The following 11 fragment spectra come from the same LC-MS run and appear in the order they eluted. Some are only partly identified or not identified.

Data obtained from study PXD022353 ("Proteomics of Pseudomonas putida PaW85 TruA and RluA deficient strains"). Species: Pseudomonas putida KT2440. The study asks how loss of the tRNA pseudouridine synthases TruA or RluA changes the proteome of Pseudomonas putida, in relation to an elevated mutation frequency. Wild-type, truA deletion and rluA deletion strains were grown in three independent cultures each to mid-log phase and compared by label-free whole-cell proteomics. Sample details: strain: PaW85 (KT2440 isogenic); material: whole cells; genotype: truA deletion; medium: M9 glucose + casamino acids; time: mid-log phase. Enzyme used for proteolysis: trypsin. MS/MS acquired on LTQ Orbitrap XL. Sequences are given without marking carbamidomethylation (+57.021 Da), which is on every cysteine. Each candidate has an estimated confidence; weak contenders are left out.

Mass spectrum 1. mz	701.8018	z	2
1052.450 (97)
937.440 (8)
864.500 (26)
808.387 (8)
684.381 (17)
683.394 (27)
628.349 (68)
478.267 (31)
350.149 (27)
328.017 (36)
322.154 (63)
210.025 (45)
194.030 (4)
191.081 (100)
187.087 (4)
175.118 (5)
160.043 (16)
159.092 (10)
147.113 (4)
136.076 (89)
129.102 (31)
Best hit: YWDETDNPAYK picked at isotope +1, secure
PTMs: none
Observed mass: 1401.589 Da (M+1 peak)
Residues the ladder does not order: Y1-W2, T5-N7, P8-Y10
Matched peaks: y1-H2O at 129.102, imm Y at 136.076, y1 at 147.113, imm W at 159.092, a2 at 322.154, b2 at 350.149, y4 at 478.267, y7 at 808.387, y8 at 937.440, y9 at 1052.450

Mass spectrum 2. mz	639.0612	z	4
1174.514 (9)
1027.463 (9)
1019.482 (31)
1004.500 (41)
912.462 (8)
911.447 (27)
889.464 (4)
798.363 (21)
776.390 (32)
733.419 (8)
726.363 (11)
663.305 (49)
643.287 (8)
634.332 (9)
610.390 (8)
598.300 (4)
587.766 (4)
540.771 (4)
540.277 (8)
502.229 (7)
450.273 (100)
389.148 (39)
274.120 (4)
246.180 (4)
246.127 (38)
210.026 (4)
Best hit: YFAHHAALPAVAQFGDEGAANHTR picked at isotope +2, probable
PTMs: none
Observed mass: 2552.216 Da (M+2 peak)
Residues the ladder does not order: Y1-A7, P9-A10, V11-Q13, G15-E17, G18-A19, A20-R24
Matched peaks: b10++ at 540.277, y11++ at 587.766, y5 at 598.300, y12-NH3++ at 643.287, y7 at 726.363, b7 at 798.363, b8 at 911.447, y10 at 1027.463, y11 at 1174.514

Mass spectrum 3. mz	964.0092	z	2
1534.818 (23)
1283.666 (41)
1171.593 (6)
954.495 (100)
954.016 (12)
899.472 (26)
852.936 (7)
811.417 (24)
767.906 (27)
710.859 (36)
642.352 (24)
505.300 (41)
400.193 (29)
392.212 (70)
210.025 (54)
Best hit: RQDLTGEEIQLHLSTGK picked at isotope +2, favoured; alternatively RQDLASEEIQLHLSTGK picked at isotope +2, outside chance
Different peptides fit this precursor.
Observed mass: 1926.004 Da (M+2 peak)
Matched peaks for the first candidate: y4 at 392.212, b3 at 400.193, y5 at 505.300, y6 at 642.352, b12++ at 710.859, b15-NH3++ at 852.936, parent-NH3++ at 954.495, b11 at 1283.666

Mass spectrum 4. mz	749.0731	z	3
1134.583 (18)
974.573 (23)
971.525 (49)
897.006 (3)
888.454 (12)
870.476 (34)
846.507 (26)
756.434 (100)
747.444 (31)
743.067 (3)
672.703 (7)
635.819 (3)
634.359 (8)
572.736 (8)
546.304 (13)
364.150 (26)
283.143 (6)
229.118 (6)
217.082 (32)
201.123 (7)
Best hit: VESHFDKITNVQVIMKVEK picked at isotope +1, probable
PTMs: none
Observed mass: 2244.197 Da (M+1 peak)
Residues the ladder does not order: V1-E2, S3-V11, M15-K19
Matched peaks: a2 at 201.123, b2 at 229.118, y5 at 634.359, b11++ at 635.819, y17+++ at 672.703, parent-NH3+++ at 743.067, y6 at 747.444, y7 at 846.507, y8 at 974.573

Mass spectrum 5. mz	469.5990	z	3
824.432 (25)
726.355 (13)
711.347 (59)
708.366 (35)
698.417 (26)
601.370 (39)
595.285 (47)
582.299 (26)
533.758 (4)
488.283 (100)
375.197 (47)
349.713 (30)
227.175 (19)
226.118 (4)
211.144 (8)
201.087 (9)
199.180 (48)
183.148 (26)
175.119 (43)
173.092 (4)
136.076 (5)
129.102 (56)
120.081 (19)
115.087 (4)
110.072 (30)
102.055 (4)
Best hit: AAHSIDLPLIAER picked at isotope +1, secure
PTMs: none
Observed mass: 1405.775 Da (M+1 peak)
Residues the ladder does not order: A1-D6, A11-E12
Matched peaks: imm E at 102.055, imm H at 110.072, a2 at 115.087, internal AE-CO at 173.092, y1 at 175.119, internal LP-CO at 183.148, internal LI-CO at 199.180, internal AE at 201.087, internal LP at 211.144, internal LI at 227.175, y6++ at 349.713, y3 at 375.197, y4 at 488.283, b6 at 595.285, y5 at 601.370, y6 at 698.417, b7 at 708.366

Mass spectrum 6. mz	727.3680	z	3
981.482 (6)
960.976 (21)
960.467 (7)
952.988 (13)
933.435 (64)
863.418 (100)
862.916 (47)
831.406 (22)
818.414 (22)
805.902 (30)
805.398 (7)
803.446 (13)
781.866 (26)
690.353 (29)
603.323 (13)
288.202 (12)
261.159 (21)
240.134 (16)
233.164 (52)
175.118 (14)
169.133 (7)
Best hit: FLEKVWEWKDQSGGNISR picked at isotope +1, secure
PTMs: none
Observed mass: 2179.082 Da (M+1 peak)
Residues the ladder does not order: F1-L2, E3-K4, E7-K9, G13-S17
Matched peaks: y1 at 175.118, a2 at 233.164, b2 at 261.159, y6 at 603.323, y7 at 690.353, y13++ at 781.866, b6 at 803.446, y8 at 818.414, y14++ at 831.406, y9 at 933.435

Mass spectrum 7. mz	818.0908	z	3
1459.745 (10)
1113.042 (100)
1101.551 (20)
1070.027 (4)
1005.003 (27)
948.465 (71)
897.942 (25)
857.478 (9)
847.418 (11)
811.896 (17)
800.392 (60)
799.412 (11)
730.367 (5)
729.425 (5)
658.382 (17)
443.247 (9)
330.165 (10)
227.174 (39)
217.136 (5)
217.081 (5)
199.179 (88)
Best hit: LLSEITTAYTEKEDQAGLEALR picked at isotope +1, secure
PTMs: none
Observed mass: 2451.251 Da (M+1 peak)
Residues the ladder does not order: S3-E4, T10-K12, E13-D14, G17-R22
Matched peaks: a2 at 199.179, internal SE at 217.081, b2 at 227.174, internal LSE at 330.165, b4 at 443.247, y6 at 658.382, y7 at 729.425, y13++ at 730.367, y14++ at 811.896, y15++ at 847.418, y8 at 857.478, y16++ at 897.942, y17++ at 948.465, y18++ at 1005.003, y10 at 1101.551, y20++ at 1113.042

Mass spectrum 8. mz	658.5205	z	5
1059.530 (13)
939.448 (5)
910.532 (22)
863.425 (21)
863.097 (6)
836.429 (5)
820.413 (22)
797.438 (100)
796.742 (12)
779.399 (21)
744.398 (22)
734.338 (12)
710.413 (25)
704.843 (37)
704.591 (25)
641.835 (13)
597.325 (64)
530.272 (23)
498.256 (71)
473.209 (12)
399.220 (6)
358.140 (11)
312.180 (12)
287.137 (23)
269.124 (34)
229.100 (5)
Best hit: ASQWPMEAGNTLHIHDGTGADSTLSLVWHR picked at isotope +1, probable
PTMs: none
Observed mass: 3287.566 Da (M+1 peak)
Residues the ladder does not order: A1-Q3, P5-M6, E7-T23, H29-R30
Matched peaks: internal PM at 229.100, b3-H2O at 269.124, b3 at 287.137, y2 at 312.180, y6++ at 399.220, b4 at 473.209, y3 at 498.256, y4 at 597.325, y5 at 710.413, y6 at 797.438, y24+++ at 863.097, y24+++ isotope at 863.425, y7 at 910.532

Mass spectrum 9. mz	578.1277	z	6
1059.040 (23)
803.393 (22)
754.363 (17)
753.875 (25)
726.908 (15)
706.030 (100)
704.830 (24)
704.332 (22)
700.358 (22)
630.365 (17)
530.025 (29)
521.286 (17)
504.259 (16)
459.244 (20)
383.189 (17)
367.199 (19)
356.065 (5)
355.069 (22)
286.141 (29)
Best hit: VGESAMLNFIGEVPAVDKVVAIGDCHLHHYGK picked at isotope +1, uncertain
Observed mass: 3462.723 Da (M+1 peak)
Matched peaks: b3 at 286.141, y3 at 367.199, y4 at 504.259, y12++ at 704.332, y12++ isotope at 704.830, y19+++ at 706.030, y13++ at 753.875, y14++ at 803.393

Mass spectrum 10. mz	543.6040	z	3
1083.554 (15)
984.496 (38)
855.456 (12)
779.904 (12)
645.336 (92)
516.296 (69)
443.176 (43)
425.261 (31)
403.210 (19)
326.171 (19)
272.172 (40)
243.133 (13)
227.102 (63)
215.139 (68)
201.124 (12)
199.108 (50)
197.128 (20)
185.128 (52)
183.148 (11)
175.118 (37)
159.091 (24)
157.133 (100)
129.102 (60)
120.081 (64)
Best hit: ELPETDWLELMPR, secure
PTMs: none
Observed mass: 1627.790 Da
Residues the ladder does not order: E1-L2, P3-L8
Matched peaks: imm W at 159.091, y1 at 175.118, a2 at 215.139, b2 at 243.133, y2 at 272.172, y3 at 403.210, internal PETD at 443.176, y4 at 516.296, y5 at 645.336

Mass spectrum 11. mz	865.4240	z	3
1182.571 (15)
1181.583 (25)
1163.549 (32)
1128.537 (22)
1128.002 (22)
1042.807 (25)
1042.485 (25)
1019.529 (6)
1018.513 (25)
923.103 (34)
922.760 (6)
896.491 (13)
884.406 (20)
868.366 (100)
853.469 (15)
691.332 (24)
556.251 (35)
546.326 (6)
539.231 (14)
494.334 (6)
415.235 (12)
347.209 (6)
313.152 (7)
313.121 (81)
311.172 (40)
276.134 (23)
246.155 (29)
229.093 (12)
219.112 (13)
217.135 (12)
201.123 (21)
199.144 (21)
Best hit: VVSFLASDGAAYVTGATVPVNGGM[Oxidation]YM picked at isotope +1, uncertain; alternatively VVSFLASDGAAYVTGATVPVN[Deamidated]GGM[Oxidation]YM, outside chance; alternatively VVSFLASEGAGYVTGATVPVNGGM[Oxidation]YM picked at isotope +1, outside chance
Observed mass: 2593.250 Da (M+1 peak)
Matched peaks for the first candidate: b2 at 199.144, internal NGG at 229.093, internal PVN at 311.172, y2 at 313.121, b4-H2O at 415.235, b5 at 546.326, b11 at 1018.513, b12 at 1181.583